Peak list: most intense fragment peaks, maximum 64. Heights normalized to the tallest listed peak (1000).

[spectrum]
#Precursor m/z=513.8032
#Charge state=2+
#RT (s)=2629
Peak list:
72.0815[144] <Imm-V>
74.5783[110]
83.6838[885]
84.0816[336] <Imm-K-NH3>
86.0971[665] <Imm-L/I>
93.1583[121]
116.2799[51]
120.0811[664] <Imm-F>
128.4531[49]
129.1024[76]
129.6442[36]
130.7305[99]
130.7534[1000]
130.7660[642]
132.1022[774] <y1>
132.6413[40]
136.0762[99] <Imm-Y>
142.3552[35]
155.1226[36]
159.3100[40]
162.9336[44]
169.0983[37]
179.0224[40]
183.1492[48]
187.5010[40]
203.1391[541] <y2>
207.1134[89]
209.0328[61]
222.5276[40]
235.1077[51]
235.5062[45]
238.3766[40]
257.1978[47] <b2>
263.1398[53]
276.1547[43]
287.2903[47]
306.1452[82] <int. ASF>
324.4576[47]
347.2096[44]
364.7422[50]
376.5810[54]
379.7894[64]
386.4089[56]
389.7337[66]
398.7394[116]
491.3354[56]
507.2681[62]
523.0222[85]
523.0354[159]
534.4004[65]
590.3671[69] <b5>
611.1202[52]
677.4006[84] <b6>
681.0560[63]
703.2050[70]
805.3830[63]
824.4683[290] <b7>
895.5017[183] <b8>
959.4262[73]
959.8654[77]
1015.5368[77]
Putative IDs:
1. KKVYASFAL, probability 0.99
Molecular formula: C50H79N11O12; Precursor error: +0.9 ppm; Bond coverage: 5 of 8; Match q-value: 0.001; Observed mass: 1025.592 Da; Order not fixed by the main ion series: V3-A5

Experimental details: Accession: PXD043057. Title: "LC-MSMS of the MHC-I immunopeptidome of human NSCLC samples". The sample material stems from Homo sapiens. Experimental condition: material: lung tumor tissue; clinical group: non-small cell lung carcinoma; extract: MHC class I immunoprecipitation (W6/32), eluted peptides. No digest: the peptides were measured without adding a protease. For these measurements the instrument was orbitrap.